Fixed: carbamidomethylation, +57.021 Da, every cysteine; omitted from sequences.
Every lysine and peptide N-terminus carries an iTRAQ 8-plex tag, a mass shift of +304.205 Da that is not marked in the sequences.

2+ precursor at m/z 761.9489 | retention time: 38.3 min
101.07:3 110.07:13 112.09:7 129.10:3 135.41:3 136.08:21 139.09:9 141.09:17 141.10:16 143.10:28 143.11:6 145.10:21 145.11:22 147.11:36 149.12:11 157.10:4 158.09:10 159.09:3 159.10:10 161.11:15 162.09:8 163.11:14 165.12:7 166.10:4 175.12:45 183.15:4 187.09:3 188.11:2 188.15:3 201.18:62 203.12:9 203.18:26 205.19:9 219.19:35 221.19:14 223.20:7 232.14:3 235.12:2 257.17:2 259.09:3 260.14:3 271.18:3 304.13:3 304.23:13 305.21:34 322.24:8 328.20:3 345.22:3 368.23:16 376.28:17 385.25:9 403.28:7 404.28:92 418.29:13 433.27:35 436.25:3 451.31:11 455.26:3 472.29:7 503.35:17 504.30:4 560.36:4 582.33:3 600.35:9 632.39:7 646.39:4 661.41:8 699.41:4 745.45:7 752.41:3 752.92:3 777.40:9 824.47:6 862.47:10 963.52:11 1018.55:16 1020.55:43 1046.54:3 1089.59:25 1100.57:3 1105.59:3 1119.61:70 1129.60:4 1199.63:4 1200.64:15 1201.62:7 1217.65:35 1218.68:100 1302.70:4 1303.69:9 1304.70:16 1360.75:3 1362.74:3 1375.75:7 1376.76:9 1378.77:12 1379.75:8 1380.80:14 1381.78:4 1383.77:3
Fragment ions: 175.12 (y1 +R) | 385.25 (y3 +PL) | 472.29 (y4 +S) | 600.35 (y5 +Q) | 699.41 (y6 +V) | 862.47 (y7 +Y) | 963.52 (y8 +T) | 1020.55 (y9 +G) | 1119.61 (y10 +V) | 404.28 (b1 +V) | 503.35 (b2 +V) | 560.36 (b3 +G) | 661.41 (b4 +T) | 824.47 (b5 +Y) | 158.09 (y1-NH3) | 271.18 (y2-NH3) | 368.23 (y3-NH3) | 455.26 (y4-NH3) | 582.33 (y5-H2O) | 1218.68 (b9-NH3) | 376.28 (a1) | 101.07 (imm. Q) | 112.09 (imm. R-NH3) | 136.08 (imm. Y) | 305.21 (tag ion)
Top hit: VVGTYVQSPLR
ID confidence: 99%
Alternative assignments: none
PTMs: only the fixed ones
Formula: C62[13C]7H115N18[15N]O19
Calculated monoisotopic mass: 1521.8822 Da
Error: +0.7 ppm
Bonds covered: 9 of 10
From protein: SsuA/THI5-like domain-containing protein (PCOR1329_LOCUS847, A0ABN9PDF2)

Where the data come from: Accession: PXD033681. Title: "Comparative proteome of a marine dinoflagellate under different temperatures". The biological material was derived from Prorocentrum donghaiense. Proteolysis was carried out with trypsin. The instrument was Q Exactive, and the fragmentation method was HCD.